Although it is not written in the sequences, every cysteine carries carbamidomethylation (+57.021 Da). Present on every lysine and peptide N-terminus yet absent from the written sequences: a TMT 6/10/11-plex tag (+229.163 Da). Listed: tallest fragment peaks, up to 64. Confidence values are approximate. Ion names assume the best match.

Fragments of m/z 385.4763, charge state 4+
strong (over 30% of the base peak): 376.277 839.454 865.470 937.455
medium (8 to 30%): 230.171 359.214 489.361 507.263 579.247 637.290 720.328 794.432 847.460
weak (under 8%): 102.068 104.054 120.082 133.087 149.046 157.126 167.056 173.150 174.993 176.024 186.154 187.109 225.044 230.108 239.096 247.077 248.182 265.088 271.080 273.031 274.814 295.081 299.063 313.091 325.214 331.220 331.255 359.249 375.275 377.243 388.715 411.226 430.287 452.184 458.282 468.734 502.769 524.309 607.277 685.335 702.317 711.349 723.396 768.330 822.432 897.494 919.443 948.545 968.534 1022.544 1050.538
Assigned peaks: 376.277 is y1, 489.361 is y2, 897.494 is y6, 968.534 is y7, 359.214 is b1, 458.282 is b2, 937.455 is b7, 1050.538 is b8, 359.249 is y1-NH3, 919.443 is b7-H2O, 331.220 is a1, 430.287 is a2, 1022.544 is a8, 230.171 is intact tag
Top candidate: EVIAAADLLK with a calcium ion in place of two protons (+37.947 Da) (unlocalised) 90%
Source protein: Pyruvate dehydrogenase E1 component (pdhA, Q59097) | Residues: 745-754 | Species: Cupriavidus necator | Observed mass: 1537.876 Da

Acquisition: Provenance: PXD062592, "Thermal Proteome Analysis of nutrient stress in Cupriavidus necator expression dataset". The analysed material came from Cupriavidus necator H16. The sample: strain: H16; material: cells. The proteins underwent trypsin digestion. Instrument used: Q Exactive. Multiply charged fragments may be listed at their singly charged m/z, since the data were charge-deconvoluted.